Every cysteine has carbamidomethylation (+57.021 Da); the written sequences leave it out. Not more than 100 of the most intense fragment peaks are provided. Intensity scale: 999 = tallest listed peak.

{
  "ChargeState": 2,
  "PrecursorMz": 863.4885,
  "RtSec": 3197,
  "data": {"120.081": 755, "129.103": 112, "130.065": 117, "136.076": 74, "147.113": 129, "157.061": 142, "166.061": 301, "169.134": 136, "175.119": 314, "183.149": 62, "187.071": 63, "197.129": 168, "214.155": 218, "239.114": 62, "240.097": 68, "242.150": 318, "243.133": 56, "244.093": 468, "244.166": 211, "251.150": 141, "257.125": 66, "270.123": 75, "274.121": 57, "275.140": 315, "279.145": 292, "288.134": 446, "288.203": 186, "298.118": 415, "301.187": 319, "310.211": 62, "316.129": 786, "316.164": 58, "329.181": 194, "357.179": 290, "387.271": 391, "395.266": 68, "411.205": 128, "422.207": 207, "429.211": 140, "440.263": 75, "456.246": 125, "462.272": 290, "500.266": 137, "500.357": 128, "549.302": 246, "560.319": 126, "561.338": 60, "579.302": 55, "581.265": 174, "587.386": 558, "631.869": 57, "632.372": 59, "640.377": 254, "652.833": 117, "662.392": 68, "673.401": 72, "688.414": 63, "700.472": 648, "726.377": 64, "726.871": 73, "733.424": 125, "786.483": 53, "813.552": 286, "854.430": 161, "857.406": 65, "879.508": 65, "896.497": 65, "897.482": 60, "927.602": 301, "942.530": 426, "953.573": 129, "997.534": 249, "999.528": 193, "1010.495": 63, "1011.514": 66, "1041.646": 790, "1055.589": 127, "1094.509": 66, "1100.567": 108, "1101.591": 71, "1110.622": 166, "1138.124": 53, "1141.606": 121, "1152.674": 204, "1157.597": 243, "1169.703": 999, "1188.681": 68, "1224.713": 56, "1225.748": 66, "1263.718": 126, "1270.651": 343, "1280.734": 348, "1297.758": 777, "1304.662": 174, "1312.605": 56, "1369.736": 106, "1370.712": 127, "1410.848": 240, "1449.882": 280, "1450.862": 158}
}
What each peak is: 175.119 [y1], 214.155 [IQ-CO internal], 242.150 [IQ internal], 257.125 [QQ internal], 288.134 [a2], 288.203 [y2], 298.118 [b2-H2O], 316.129 [b2], 387.271 [y3], 411.205 [b3-H2O], 429.211 [b3], 500.357 [y4], 587.386 [y5], 640.377 [y11-H2O++], 700.472 [y6], 813.552 [y7], 927.602 [y8], 1041.646 [y9], 1152.674 [y10-NH3], 1169.703 [y10], 1280.734 [y11-NH3], 1297.758 [y11], 1410.848 [y12]
Candidate peptides: {"EWIQQNNILSIVLR": 0.99}
PTMs: none
Molecular formula: C78H128N22O22
Calculated mass: 1724.9574 Da
Error: +2.9 ppm
Share of listed intensity explained: 45%
Taxon: Homo sapiens
Residues the ladder does not order: E1-W2

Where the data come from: Sample organism: Homo sapiens. Conditions of this sample: run type: fraction series; strain: Hep3B; material: cells; health: hepatocellular carcinoma; method: Q Exactive, data-dependent LC-MS/MS; fraction: fraction 19. Peptides were fragmented with HCD.